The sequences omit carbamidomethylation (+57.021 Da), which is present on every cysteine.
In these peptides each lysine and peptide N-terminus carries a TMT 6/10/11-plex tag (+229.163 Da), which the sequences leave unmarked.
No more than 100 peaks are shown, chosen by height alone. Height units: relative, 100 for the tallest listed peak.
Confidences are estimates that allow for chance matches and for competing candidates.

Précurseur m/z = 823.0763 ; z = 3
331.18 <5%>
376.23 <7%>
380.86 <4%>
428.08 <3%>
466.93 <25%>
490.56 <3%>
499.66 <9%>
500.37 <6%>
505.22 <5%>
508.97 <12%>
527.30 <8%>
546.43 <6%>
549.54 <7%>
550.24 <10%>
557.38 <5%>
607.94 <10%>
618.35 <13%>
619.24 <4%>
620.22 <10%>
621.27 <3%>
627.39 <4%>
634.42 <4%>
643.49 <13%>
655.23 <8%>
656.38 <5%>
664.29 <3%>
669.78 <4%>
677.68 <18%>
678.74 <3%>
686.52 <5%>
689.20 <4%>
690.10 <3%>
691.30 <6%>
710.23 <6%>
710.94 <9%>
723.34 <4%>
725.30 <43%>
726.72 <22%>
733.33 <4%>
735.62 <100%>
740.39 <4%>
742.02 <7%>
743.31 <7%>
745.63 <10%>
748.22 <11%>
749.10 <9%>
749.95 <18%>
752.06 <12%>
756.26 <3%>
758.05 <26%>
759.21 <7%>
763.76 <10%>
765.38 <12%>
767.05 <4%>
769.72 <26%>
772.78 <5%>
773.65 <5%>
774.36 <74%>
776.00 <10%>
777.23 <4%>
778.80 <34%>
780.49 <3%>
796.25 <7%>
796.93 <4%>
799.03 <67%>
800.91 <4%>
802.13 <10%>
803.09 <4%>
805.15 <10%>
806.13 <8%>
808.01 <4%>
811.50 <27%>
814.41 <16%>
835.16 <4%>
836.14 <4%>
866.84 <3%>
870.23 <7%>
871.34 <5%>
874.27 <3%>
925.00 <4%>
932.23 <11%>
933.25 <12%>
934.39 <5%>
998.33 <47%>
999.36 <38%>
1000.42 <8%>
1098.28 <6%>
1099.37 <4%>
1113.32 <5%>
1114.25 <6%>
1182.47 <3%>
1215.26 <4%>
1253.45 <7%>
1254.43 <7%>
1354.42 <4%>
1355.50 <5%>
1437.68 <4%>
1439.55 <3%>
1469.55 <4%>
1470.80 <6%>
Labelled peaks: 376.23 -> y1+ +K; 505.22 -> y2+ +E; 620.22 -> y3+ +D; 691.30 -> y4+ +A; 748.22 -> y5+ +G; 835.16 -> y6+ +S; 932.23 -> y7+ +P; 466.93 -> y7++; 1113.32 -> y8+ +T[Phospho]; 607.94 -> y9++ +T; 643.49 -> y10++ +A; 1469.55 -> y12+ +PS; 735.62 -> y12++; 799.03 -> y13++ +Q; 331.18 -> b1+ +T; 428.08 -> b2+ +P; 527.30 -> b3+ +V; 655.23 -> b4+ +Q; 870.23 -> b6+ +SQ; 998.33 -> b7+ +Q; 499.66 -> b7++; 1182.47 -> b9+ +PS; 1253.45 -> b10+ +A; 814.41 -> y14-H3PO4++; 725.30 -> b5-NH3+; 618.35 -> b10-H2O++; 1437.68 -> b12-H3PO4+; 811.50 -> b14-H3PO4++; 933.25 -> b17-H3PO4++; 677.68 -> b11++ or y11-H2O++; 726.72 -> y12-NH3++ or y12-H2O++; 621.27 -> y3+ 13C; 871.34 -> b6+ 13C; 999.36 -> b7+ 13C
Sequence: TPVQSQQPSATT[Phospho]PSGADEK, probability 0.98
Calculated mass: 2466.2045 Da | Taxon: Mus musculus | Residues whose order the peaks leave open: S5-Q6, P8-S9

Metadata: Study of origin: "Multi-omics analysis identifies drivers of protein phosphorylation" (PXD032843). This one is from Mus musculus. Conditions of this sample: strain: Collaborative Cross strains (mixed in multiplex); material: liver; treatment: fasted 6 hours; extract: Fe-NTA phosphopeptide enrichment; multiplexed samples: male and female mice of 58 Collaborative Cross strains plus pooled reference. Protein cleavage by trypsin. Fragmented using CID. Fragment tolerance: 0.5 m/z.